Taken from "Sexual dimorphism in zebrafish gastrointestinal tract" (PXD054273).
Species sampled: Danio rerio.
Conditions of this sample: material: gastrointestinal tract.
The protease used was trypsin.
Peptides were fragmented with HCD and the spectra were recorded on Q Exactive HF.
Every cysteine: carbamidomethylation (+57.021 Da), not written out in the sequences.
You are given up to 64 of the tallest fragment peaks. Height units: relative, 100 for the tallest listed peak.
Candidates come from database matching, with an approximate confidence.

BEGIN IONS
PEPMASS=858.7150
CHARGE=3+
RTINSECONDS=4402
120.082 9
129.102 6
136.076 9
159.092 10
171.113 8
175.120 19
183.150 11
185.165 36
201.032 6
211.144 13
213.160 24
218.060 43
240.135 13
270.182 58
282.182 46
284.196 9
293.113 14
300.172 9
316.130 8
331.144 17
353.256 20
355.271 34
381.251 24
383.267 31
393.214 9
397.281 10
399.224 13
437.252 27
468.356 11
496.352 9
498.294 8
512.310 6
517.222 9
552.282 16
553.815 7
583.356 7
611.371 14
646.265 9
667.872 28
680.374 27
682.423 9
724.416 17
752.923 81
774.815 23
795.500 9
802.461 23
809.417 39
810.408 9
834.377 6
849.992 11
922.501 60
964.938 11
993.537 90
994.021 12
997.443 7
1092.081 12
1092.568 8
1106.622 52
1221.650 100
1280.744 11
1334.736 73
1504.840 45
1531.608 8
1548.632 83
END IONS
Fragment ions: y7 834.38, y8 +Y 997.44, y12 1548.63, y12++ 774.82, y16++ 964.94, b2 +GC 218.06, b3 +I 331.14, b4 +W 517.22, b5 +E 646.27, y1-H2O 129.10, y12-NH3 1531.61, imm. Y 136.08, imm. W 159.09
ID: GCIWEPLAVPMCYYSENHGYK
Certainty: 90%
PTMs: only the fixed ones; Monoisotopic mass: 2573.1178 Da; Precursor error: +2.1 ppm; Matched intensity: 16%; From protein: Sucrase-isomaltase, intestinal (si, A0AC58HWA7); Protein's organism: Danio rerio
Further peaks fit a co-eluting peptide: LVGLLDLALEKDYVR/2 at m/z 859.00, with y1 175.12, b2 213.16, b3 270.18, b4 383.27, y3 437.25, b5 496.35, y4 552.28, y5 680.37, b8 795.50, y6 809.42, y7 922.50, y8 993.54, y9 1106.62, y10 1221.65, b12 1280.74, y11 1334.74, y13 1504.84